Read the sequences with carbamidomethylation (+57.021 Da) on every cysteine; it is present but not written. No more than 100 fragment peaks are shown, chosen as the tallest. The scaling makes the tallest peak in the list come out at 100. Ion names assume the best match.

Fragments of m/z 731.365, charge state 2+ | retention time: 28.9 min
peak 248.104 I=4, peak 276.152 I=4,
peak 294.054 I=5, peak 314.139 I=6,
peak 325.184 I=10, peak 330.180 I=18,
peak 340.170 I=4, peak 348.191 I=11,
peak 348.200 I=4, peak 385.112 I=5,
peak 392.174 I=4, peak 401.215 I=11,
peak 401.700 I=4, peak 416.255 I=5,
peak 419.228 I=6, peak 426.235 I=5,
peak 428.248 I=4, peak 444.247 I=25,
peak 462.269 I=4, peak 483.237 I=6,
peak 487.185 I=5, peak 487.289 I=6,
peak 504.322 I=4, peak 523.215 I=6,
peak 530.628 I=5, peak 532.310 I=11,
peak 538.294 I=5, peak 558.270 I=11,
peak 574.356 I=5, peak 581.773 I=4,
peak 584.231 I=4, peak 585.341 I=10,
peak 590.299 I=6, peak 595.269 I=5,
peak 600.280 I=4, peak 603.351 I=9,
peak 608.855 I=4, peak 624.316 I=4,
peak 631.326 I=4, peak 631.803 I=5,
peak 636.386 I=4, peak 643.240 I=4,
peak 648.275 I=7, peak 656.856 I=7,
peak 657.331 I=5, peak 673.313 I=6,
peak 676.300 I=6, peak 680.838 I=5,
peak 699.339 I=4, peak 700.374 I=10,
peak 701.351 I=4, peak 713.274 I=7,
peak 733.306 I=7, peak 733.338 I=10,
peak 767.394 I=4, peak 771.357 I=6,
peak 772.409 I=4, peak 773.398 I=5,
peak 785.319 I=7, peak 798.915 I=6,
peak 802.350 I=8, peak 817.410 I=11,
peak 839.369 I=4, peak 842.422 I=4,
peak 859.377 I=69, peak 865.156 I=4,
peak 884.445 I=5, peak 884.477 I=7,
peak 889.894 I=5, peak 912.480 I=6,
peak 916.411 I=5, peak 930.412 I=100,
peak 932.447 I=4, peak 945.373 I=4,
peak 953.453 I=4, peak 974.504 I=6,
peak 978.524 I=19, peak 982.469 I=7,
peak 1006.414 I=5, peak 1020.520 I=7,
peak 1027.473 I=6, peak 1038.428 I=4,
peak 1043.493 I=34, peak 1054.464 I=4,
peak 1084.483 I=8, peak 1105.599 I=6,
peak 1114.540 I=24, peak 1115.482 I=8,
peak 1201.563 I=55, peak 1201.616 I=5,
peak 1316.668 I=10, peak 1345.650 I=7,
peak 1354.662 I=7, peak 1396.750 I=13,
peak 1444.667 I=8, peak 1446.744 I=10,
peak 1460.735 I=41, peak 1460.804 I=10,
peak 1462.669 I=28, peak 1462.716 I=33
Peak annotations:
444.247: y4
673.313: y6
802.350: y7
859.377: y8
930.412: y9
1043.493: y10
1114.540: y11
1201.563: y12
348.191: b3
419.228: b4
532.310: b5
603.351: b6
426.235: y4-H2O
785.319: y7-NH3
330.180: b3-H2O
401.215: b4-H2O
585.341: b6-H2O
Candidates:
- FLSALAGENDPEAK 99%
Modifications: none
Chemical formula: C64H100N16O23
Bonds covered: 8 of 13
From protein: GMP synthase [glutamine-hydrolyzing] (guaA, P64295)
Residues: 294-307

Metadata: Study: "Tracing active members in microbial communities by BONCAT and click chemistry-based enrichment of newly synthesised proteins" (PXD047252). Species listed for the study: Saccharomyces cerevisiae and Escherichia coli str. K-12 substr. W3110. Experimental condition: extract: newly synthesised protein eluate (amino acid-blocked streptavidin beads). The digestion used trypsin. Acquisition was done on Bruker Daltonics timsTOF series.